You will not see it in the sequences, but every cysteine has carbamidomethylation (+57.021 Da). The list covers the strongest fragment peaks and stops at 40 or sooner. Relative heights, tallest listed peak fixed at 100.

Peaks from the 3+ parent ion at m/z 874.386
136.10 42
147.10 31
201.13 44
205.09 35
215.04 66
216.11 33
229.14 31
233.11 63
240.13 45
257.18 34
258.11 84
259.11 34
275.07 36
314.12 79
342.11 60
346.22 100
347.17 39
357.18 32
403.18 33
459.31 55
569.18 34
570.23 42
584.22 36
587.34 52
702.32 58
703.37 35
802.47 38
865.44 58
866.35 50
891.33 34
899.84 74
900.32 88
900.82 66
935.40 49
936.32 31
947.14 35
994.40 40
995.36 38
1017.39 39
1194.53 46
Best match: MTVEQYAPEDNQAQEYDQLAQK plus a sodium ion in place of a proton (+21.982 Da), site not determined
Probability correct: 0.90
Source protein: Nitrogenase iron protein (nifH, O34106) | Position in protein: 224-245 | Measured neutral mass: 2620.136 Da
Annotated peaks:
imm Y	136.10
y1	147.10
a2	205.09
b2-H2O	215.04
b2	233.11
y2-H2O	257.18
y2	275.07
b3-H2O	314.12
y3	346.22
y4	459.31
y5	587.34
y6	702.32
y6 13C	703.37
y7	865.44
y15++	900.32
y16++	935.40

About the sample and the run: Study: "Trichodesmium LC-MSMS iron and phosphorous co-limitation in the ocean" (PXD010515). Organism of origin: Trichodesmium erythraeum IMS101. The peptides result from digestion with trypsin. The measurements were made on Orbitrap Fusion. Fragment masses are of low resolution, good to about 0.5 m/z.